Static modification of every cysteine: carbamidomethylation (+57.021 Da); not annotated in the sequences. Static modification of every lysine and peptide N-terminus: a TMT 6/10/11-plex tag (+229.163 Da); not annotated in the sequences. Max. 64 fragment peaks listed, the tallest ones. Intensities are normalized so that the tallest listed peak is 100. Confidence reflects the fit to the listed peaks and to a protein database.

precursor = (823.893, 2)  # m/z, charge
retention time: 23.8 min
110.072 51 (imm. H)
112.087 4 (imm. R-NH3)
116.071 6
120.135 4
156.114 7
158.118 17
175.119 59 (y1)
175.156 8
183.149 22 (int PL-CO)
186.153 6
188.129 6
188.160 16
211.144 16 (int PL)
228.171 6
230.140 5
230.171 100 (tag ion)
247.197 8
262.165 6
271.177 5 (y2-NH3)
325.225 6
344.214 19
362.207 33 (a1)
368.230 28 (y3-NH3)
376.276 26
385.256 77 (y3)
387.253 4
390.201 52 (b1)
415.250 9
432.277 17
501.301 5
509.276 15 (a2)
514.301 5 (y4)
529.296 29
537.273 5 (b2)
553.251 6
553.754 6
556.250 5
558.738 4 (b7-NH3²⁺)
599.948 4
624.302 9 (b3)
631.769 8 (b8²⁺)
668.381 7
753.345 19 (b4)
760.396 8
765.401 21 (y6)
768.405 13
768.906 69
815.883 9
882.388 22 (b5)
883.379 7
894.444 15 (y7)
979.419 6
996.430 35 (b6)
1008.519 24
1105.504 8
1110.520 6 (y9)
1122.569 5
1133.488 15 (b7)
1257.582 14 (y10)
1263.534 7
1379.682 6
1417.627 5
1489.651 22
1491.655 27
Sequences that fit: {"CFSEENHEPLR": "99%"}
Calculated mass: 1645.7721 Da | Intensity explained: 59% | Bonds covered: 9 of 10 | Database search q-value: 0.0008 | Protein: Vacuolar protein sorting-associated protein 35 (Vps35, Q9EQH3) | Protein positions: 640-650 | Protein's organism: Mus musculus | Neutral mass: 1645.771 Da

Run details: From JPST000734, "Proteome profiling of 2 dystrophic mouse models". Taxonomy: Mus musculus. Recorded for this sample: strain: C57BL/6 background; material: tibialis anterior muscle; health: mixed: healthy and Duchenne muscular dystrophy models; time: 16 weeks of age; multiplexed genotypes: wild type, mdx, mdx52 (3 mice each); fraction: IEF fraction 61. Protease used: trypsin. Precursors were fragmented using HCD; instrument: Q Exactive.